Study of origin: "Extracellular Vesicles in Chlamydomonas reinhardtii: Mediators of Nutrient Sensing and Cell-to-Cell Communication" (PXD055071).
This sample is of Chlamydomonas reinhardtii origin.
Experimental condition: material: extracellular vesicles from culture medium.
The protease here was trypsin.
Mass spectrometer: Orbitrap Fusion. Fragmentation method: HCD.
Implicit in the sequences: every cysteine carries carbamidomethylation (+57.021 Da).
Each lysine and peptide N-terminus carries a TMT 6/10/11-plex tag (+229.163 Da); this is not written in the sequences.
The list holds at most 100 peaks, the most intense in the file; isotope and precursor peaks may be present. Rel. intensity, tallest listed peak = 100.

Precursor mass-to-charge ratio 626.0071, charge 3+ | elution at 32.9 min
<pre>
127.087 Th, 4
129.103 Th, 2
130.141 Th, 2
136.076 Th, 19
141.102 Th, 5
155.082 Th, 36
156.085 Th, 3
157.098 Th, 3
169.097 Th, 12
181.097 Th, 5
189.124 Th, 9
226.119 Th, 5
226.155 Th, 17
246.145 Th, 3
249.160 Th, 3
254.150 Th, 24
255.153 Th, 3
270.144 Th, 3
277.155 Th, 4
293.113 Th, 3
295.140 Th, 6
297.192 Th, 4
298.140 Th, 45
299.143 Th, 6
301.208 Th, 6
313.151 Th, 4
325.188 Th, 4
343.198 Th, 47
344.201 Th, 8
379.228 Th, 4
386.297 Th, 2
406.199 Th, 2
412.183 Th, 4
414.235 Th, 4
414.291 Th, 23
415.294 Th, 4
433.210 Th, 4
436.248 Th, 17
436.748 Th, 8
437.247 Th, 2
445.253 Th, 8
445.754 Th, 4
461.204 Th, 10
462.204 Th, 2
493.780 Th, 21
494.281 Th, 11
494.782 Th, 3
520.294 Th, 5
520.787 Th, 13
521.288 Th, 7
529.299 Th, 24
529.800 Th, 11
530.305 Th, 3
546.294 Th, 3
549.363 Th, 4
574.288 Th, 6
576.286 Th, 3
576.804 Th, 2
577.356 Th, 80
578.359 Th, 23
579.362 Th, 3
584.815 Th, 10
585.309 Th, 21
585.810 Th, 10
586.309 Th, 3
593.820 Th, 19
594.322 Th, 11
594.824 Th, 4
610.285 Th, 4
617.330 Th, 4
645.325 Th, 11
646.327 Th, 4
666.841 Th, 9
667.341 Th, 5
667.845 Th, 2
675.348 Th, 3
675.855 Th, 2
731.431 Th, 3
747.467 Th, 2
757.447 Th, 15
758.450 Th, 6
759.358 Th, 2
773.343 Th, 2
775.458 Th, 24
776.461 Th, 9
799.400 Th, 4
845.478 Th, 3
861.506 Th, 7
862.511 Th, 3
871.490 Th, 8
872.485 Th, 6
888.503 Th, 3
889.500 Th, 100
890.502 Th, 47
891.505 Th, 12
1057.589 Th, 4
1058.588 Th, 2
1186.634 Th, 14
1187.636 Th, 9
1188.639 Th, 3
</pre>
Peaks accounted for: {"889.500": "b6", "577.356": "b3", "890.502": "b6+i", "343.198": "y4", "298.140": "int(PAE)", "155.082": "int(PG)", "254.150": "int(PGV)", "775.458": "b5", "578.359": "b3+i", "414.291": "b2", "136.076": "Y immonium", "757.447": "b5-18", "1186.634": "b9", "891.505": "b6+2i", "169.097": "int(PA)", "645.325": "int(PAEYLA)", "461.204": "int(PAEY)", "189.124": "y2", "1187.636": "b9+i", "776.461": "b5+i", "344.201": "y4+i", "871.490": "b6-18", "861.506": "a6", "299.143": "int(PAE)+i", "758.450": "b5-18+i", "301.208": "b1", "295.140": "int(PTN-18)", "574.288": "int(PAEYL)", "141.102": "int(PA-28)", "226.119": "int(APG)", "412.183": "int(NPAE)", "549.363": "a3", "1057.589": "b8", "610.285": "int(PTNPAE)", "415.294": "b2+i", "414.235": "y5", "313.151": "int(PTN)", "277.155": "int(IY)", "325.188": "y4-18", "646.327": "int(PAEYLA)+i", "127.087": "int(PG-28)", "579.362": "b3+2i", "255.153": "int(PGV)+i", "293.113": "int(EY)", "157.098": "int(GV)", "249.160": "int(IY-28)", "156.085": "int(PG)+i", "246.145": "y3", "862.511": "a6+i", "1188.639": "b9+2i", "129.103": "int(GV-28)", "462.204": "int(PAEY)+i", "386.297": "a2", "130.141": "reporter", "1058.588": "b8+i", "406.199": "int(EYL)"}
What it could be: {"AIYPTNPAEYLAPGVA": "confident, 99%"}
Molecular formula: C85[13C]4H135N18[15N]O25
Theoretical neutral mass: 1874.9981 Da
Precursor error: +0.7 ppm
Share of listed intensity explained: 70%
Cleavages seen: 11 of 15
Source protein: Flagellar associated protein (CHLRE_12g544450v5, A0A2K3D6N5)
Protein positions: 765-780
Peptide ends: one end was not made by the enzyme
Order taken from the database: P4-T5, P7-A8, Y10-L11, V15-A16